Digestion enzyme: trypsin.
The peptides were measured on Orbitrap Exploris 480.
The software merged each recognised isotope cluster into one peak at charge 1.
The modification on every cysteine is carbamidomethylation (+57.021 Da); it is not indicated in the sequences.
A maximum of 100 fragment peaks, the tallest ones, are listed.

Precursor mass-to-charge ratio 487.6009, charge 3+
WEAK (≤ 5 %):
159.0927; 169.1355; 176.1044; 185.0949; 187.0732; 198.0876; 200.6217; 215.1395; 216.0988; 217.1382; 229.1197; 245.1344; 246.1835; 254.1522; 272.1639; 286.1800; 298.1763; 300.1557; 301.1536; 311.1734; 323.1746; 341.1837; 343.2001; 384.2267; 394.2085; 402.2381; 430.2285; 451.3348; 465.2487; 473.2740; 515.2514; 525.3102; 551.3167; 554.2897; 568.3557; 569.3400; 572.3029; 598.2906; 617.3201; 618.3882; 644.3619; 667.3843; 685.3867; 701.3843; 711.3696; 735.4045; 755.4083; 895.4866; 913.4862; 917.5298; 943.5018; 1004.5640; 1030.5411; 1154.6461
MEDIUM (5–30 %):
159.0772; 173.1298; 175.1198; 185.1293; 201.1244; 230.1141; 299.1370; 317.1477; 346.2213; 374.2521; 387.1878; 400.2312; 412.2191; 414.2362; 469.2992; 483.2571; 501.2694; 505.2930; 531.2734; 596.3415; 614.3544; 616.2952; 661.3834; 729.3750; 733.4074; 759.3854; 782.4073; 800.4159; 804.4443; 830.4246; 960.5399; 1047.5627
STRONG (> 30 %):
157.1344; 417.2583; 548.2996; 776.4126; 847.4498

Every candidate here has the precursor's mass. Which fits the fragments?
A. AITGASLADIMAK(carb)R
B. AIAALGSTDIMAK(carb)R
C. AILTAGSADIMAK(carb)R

A, which is AITGASLADIMAK(carb)R. The number of matched b and y ions is 17 for A, 10 for B and 12 for C.

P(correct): 90%
Fragment matches: {"157.1344": "a2", "159.0772": "int TG", "173.1298": "int SL-28", "175.1198": "y1", "185.1293": "b2", "187.0732": "int AD", "198.0876": "int GAS-18", "200.6217": "y3-17^2", "201.1244": "int SL", "215.1395": "int IT", "216.0988": "int GAS", "217.1382": "int IM-28", "229.1197": "int DI", "230.1141": "int TGA", "245.1344": "int IM", "254.1522": "int ITG-18", "272.1639": "int ITG", "286.1800": "b3", "300.1557": "int LAD", "317.1477": "int TGAS", "343.2001": "b4", "346.2213": "y2", "387.1878": "int SLAD", "400.2312": "y3-17", "414.2362": "b5", "417.2583": "y3", "473.2740": "a6", "483.2571": "b6-18", "501.2694": "b6", "531.2734": "y4-17", "548.2996": "y4", "596.3415": "b7-18", "614.3544": "b7", "644.3619": "y5-17", "661.3834": "y5", "667.3843": "b8-18", "685.3867": "b8", "759.3854": "y6-17", "776.4126": "y6", "782.4073": "b9-18", "800.4159": "b9", "830.4246": "y7-17", "847.4498": "y7", "895.4866": "b10-18", "943.5018": "y8-17", "960.5399": "y8", "1030.5411": "y9-17", "1047.5627": "y9"}